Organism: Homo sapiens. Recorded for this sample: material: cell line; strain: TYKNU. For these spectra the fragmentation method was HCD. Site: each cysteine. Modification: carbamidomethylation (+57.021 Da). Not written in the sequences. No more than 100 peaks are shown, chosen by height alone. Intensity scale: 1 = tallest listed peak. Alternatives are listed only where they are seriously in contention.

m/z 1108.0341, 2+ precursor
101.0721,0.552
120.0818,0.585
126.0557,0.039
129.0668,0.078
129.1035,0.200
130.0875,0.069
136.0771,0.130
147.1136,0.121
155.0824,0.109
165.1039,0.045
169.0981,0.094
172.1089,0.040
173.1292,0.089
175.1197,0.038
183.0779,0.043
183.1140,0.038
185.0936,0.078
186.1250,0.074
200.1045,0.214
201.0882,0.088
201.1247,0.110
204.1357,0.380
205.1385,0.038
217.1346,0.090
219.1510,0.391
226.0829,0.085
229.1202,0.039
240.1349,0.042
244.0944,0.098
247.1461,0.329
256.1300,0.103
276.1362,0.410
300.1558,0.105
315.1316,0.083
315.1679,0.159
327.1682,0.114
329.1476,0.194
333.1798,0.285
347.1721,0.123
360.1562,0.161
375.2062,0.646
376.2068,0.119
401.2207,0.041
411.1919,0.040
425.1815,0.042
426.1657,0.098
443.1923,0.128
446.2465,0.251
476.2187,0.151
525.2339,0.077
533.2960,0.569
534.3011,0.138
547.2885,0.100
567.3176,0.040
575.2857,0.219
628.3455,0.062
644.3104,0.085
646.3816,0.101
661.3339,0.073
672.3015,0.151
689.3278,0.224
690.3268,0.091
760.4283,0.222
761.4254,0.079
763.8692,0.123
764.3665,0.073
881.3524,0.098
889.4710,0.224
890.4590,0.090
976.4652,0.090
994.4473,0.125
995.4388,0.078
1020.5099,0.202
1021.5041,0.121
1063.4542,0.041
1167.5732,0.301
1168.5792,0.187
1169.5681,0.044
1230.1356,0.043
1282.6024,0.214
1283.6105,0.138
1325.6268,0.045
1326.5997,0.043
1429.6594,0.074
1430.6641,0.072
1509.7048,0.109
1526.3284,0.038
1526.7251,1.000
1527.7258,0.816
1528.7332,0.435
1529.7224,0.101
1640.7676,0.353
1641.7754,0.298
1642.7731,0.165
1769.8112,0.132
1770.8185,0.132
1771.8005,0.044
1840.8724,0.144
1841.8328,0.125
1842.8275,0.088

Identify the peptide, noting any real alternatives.
VFQAENPFDFMENISLEGK (prob. 90%)

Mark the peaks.
101.07 immonium Q, 120.08 immonium F, 129.10 y1-H2O+, 130.09 y1-NH3+, 147.11 y1+, 172.11 int(QA-CO), 173.13 int(IS-CO), 183.08 int(AE-H2O), 183.11 int(IS-H2O), 186.13 y2-H2O+, 200.10 int(QA), 201.09 int(AE), 201.12 int(IS), 204.14 y2+, 205.14 y2+ 13C, 219.15 a2+, 226.08 int(EN-H2O), 244.09 int(EN), 247.15 b2+, 276.14 int(FQ), 300.16 int(LEG), 315.13 int(AEN), 315.17 y3-H2O+, 329.15 int(QAE), 333.18 y3+, 347.17 int(FQA), 360.16 int(PFD), 375.21 b3+, 376.21 b3+ 13C, 443.19 int(QAEN), 446.25 b4+, 476.22 int(FQAE), 533.30 y5+, 534.30 y5+ 13C, 547.29 a5+, 575.29 b5+, 646.38 y6+, 661.33 a6+, 672.30 b6-NH3+, 689.33 b6+, 690.33 b6+ 13C, 760.43 y7+, 761.43 y7+ 13C, 763.87 y13++, 764.37 y13++ 13C, 889.47 y8+, 976.47 y17-NH3++, 1020.51 y9+, 1167.57 y10+, 1168.58 y10+ 13C, 1282.60 y11+, 1283.61 y11+ 13C, 1326.60 b11+, 1429.66 y12+, 1430.66 y12+ 13C, 1509.70 y13-NH3+, 1526.73 y13+, 1527.73 y13+ 13C, 1528.73 y13+ 13C2, 1640.77 y14+, 1641.78 y14+ 13C, 1642.77 y14+ 13C2, 1769.81 b15+, 1770.82 b15+ 13C, 1840.87 y16+

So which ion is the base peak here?
The peak at m/z 1526.7251 belongs to y13+, i.e. the last 13 residues (PFDFMENISLEGK), charge 1+.

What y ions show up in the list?
y1, y2, y3, y5, y6, y7, y8, y9, y10, y11, y12, y13, y14 and y16.

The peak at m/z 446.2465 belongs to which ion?
You are looking at b4+ at m/z 446.2465, which corresponds to the first 4 residues (VFQA), charge 1+.

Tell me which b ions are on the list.
b2, b3, b4, b5, b6, b11 and b15.